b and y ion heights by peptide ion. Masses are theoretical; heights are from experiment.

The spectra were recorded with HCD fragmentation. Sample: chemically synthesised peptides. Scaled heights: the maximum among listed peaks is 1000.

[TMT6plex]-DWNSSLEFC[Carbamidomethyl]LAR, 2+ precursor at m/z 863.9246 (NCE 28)
175.119(660)(y_1) 246.156(90)(y_2) 345.197(1000)(b_1) 359.240(100)(y_3)
519.271(100)(y_4) 531.276(500)(b_2) 645.319(260)(b_3) 666.339(720)(y_5)
732.351(190)(b_4) 795.382(140)(y_6) 819.383(290)(b_5) 908.466(130)(y_7)
932.468(360)(b_6) 995.498(170)(y_8) 1061.510(740)(b_7) 1082.530(380)(y_9)
1196.573(340)(y_10) 1208.578(260)(b_8) 1368.609(130)(b_9) 1382.652(580)(y_11)
1481.693(110)(b_10) 1552.730(210)(b_11)

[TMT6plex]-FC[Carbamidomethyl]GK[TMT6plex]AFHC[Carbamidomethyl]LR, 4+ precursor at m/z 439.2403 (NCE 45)
175.119(1000)(y_1) 288.203(320)(y_2) 293.150(210)(y_4²⁺) 377.239(530)(b_1)
448.234(980)(y_3) 476.278(690)(b_4²⁺) 511.797(190)(b_5²⁺) 537.269(280)(b_2)
585.293(470)(y_4) 594.291(190)(b_3) 609.342(20)(y_8²⁺) 732.361(120)(y_5)
803.398(110)(y_6)

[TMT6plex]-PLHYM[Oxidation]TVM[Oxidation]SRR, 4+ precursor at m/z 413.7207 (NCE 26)
175.119(179)(y_1) 289.187(589)(b_3²⁺) 332.682(54)(y_5²⁺) 359.172(143)(y_8³⁺)
370.718(143)(b_4²⁺) 383.205(214)(y_6²⁺) 404.859(89)(y_9³⁺) 440.307(1000)(b_2)
444.236(89)(b_5²⁺) 456.723(179)(y_7²⁺) 493.255(71)(b_10³⁺) 494.760(89)(b_6²⁺)
538.255(428)(y_8²⁺) 577.366(393)(b_3) 606.784(18)(y_9²⁺)

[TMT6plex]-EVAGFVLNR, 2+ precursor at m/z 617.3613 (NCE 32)
175.119(660)(y_1) 289.162(80)(y_2) 353.206(10)(y_6²⁺) 359.213(680)(b_1)
402.246(70)(y_3) 458.281(340)(b_2) 501.314(80)(y_4) 529.318(270)(b_3)
586.340(360)(b_4) 648.383(50)(y_5) 705.404(390)(y_6) 733.408(980)(b_5)
776.441(490)(y_7) 832.477(1000)(b_6) 875.510(680)(y_8) 945.561(390)(b_7)
1059.604(310)(b_8)

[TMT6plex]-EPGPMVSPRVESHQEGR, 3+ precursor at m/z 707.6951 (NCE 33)
175.119(500)(y_1) 181.095(20)(y_3²⁺) 232.140(470)(y_2) 245.124(20)(y_4²⁺)
359.213(810)(b_1) 361.183(60)(y_3) 456.266(40)(b_2) 489.242(90)(y_4)
513.287(510)(b_3) 590.821(40)(b_9²⁺) 597.802(100)(y_10²⁺) 626.300(100)(y_5)
641.318(70)(y_11²⁺) 690.853(70)(y_12²⁺) 704.876(80)(b_11²⁺) 713.333(240)(y_6)
741.380(360)(b_5) 748.392(110)(b_12²⁺) 756.373(40)(y_13²⁺) 804.899(70)(y_14²⁺)
816.922(120)(b_13²⁺) 833.410(100)(y_15²⁺) 840.449(90)(b_6) 842.375(140)(y_7)
880.951(50)(b_14²⁺) 881.936(1000)(y_16²⁺) 927.481(110)(b_7) 941.444(230)(y_8)
945.472(40)(b_15²⁺) 973.983(90)(b_16²⁺) 1194.597(40)(y_10)

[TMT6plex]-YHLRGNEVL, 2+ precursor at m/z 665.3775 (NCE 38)
132.102(40)(y_1) 231.170(60)(y_2) 393.234(260)(b_1) 400.242(130)(b_4²⁺)
400.735(50)(y_7²⁺) 428.753(40)(b_5²⁺) 469.264(20)(y_8²⁺) 485.775(110)(b_6²⁺)
530.292(240)(b_2) 550.296(1000)(b_7²⁺) 599.830(270)(b_8²⁺) 643.377(140)(b_3)
687.378(60)(y_6) 799.478(10)(b_4) 800.462(80)(y_7) 937.521(250)(y_8)
970.542(10)(b_6) 1099.585(30)(b_7)

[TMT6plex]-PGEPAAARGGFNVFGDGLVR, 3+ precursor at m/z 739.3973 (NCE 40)
175.119(740)(y_1) 274.187(30)(y_2) 384.244(70)(b_2) 444.293(1000)(y_4)
490.280(30)(b_8²⁺) 513.287(390)(b_3) 616.341(110)(y_6) 620.835(40)(b_11²⁺)
677.857(160)(b_12²⁺) 681.377(190)(b_5) 697.370(30)(y_13²⁺) 727.391(160)(b_13²⁺)
752.414(220)(b_6) 763.410(200)(y_7) 800.925(40)(b_14²⁺) 823.451(110)(b_7)
852.452(360)(y_17²⁺) 862.478(100)(y_8) 886.950(260)(b_16²⁺) 915.460(280)(b_17²⁺)
945.484(40)(y_19²⁺) 972.002(40)(b_18²⁺) 976.521(100)(y_9) 1021.536(180)(b_19²⁺)
1180.611(80)(y_11) 1237.632(200)(y_12)

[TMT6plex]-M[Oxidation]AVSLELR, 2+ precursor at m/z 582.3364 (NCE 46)
175.119(1000)(y_1) 288.203(960)(y_2) 377.206(60)(b_1) 417.246(50)(y_3)
448.243(60)(b_2) 530.330(100)(y_4) 547.311(50)(b_3) 617.362(90)(y_5)
634.343(80)(b_4) 716.430(100)(y_6) 747.427(20)(b_5) 787.467(320)(y_7)

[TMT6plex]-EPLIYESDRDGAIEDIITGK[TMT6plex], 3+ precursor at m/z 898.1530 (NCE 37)
359.213(1000)(b_1) 376.276(270)(y_1) 433.297(350)(y_2) 456.266(50)(b_2)
534.345(430)(y_3) 569.350(190)(b_3) 647.429(260)(y_4) 666.854(50)(b_9²⁺)
682.434(200)(b_4) 724.367(140)(b_10²⁺) 758.930(270)(y_12²⁺) 760.513(390)(y_5)
844.938(40)(b_13²⁺) 845.497(100)(b_5) 859.960(140)(y_14²⁺) 875.540(110)(y_6)
909.460(80)(b_14²⁺) 966.973(380)(b_15²⁺) 974.540(120)(b_6) 1004.583(50)(y_7)
1006.013(100)(y_16²⁺) 1023.515(80)(b_16²⁺) 1061.572(40)(b_7) 1062.555(70)(y_17²⁺)
1167.623(390)(y_19²⁺) 1176.599(60)(b_8) 1245.725(60)(y_10) 1575.785(40)(b_12)

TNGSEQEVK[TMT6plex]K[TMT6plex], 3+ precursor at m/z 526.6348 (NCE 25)
216.098(240)(b_2) 273.119(60)(b_3) 360.151(30)(b_4) 367.270(220)(y_2²⁺)
376.276(90)(y_1) 416.805(280)(y_3²⁺) 481.326(360)(y_4²⁺) 545.355(470)(y_5²⁺)
609.877(300)(y_6²⁺) 653.393(230)(y_7²⁺) 681.903(1000)(y_8²⁺) 738.925(60)(y_9²⁺)